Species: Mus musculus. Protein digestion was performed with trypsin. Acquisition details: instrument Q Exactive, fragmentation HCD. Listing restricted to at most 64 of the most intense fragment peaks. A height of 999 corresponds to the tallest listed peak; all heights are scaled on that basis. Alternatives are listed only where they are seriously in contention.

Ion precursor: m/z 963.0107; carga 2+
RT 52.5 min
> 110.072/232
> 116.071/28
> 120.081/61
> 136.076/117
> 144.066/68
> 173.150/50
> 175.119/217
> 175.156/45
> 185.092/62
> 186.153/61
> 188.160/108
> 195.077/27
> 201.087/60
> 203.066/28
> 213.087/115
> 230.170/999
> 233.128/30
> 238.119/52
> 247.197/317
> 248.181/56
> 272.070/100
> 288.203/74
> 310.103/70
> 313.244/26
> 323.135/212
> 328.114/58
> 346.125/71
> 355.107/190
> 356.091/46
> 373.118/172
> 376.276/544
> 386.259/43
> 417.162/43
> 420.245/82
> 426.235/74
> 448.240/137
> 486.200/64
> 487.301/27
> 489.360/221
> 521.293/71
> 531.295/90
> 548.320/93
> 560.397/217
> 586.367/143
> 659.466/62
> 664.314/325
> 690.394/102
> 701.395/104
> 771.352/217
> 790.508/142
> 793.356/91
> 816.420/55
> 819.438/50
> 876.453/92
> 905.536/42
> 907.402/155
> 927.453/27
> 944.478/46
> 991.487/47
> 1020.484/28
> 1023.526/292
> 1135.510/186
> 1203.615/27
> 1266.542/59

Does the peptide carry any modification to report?
Yes. To be listed: a TMT 6/10/11-plex tag on the N-terminus, dioxidation on W1 and a TMT 6/10/11-plex tag on K12.

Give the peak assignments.
cleaved tag (230.170), y1 (376.276), b3 (664.314), y2 (489.360), y3 (560.397), b7 (1135.510), b5 (907.402), y5 (790.508), b1 (448.240), b4 (793.356), a1 (420.245), int. TDE (346.125), a2 (521.293), y4 (659.466), b8 (1266.542), int. TDE-H2O (328.114), y6 (905.536), b6 (1020.484)

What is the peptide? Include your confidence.
[+229.1629]-W[+31.9898]TDENIDMVALK[+229.1629]
Confidence in the match: 0.90
Also possible: none

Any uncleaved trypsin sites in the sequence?
Missed sites: 0.

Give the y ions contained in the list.
y1, y2, y3, y4, y5 and y6.